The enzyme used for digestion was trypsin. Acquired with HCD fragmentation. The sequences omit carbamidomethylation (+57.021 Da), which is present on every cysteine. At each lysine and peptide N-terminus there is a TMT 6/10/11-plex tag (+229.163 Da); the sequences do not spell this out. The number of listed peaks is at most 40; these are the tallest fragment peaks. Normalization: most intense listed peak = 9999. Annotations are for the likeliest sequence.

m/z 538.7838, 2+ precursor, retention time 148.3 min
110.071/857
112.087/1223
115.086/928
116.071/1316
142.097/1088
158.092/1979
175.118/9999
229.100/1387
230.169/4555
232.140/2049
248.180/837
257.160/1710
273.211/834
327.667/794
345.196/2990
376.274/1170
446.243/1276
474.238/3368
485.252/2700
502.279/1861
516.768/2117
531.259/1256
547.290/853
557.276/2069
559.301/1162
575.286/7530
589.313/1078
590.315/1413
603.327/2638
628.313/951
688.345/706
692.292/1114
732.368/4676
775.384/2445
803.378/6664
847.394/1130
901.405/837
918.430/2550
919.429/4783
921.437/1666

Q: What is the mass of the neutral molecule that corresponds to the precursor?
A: Take the m/z, subtract 1.00728, multiply what remains by 2, and you get 1075.553 Da.

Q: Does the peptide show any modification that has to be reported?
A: Negative.

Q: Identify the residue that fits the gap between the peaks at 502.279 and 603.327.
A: The step is 101.048; threonine (T) has residue mass 101.048 and matches it.

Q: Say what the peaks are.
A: 175.118 = y_1+, 575.286 = b_3+, 803.378 = b_5+, 732.368 = y_6+, 230.169 = tag ion, 474.238 = b_2+, 345.196 = b_1+, 485.252 = y_4-NH3+, 603.327 = y_5+, 775.384 = a_5+, 557.276 = b_3-H2O+, 158.092 = y_1-NH3+, 502.279 = y_4+, 257.160 = y_2-NH3+, 229.100 = internal PM, 446.243 = a_2+, 112.087 = immonium R-NH3, 547.290 = a_3+

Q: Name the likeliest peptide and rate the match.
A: DETPMVR, probability 99%

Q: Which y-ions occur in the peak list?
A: y1, y4, y5 and y6.

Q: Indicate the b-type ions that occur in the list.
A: b1, b2, b3 and b5.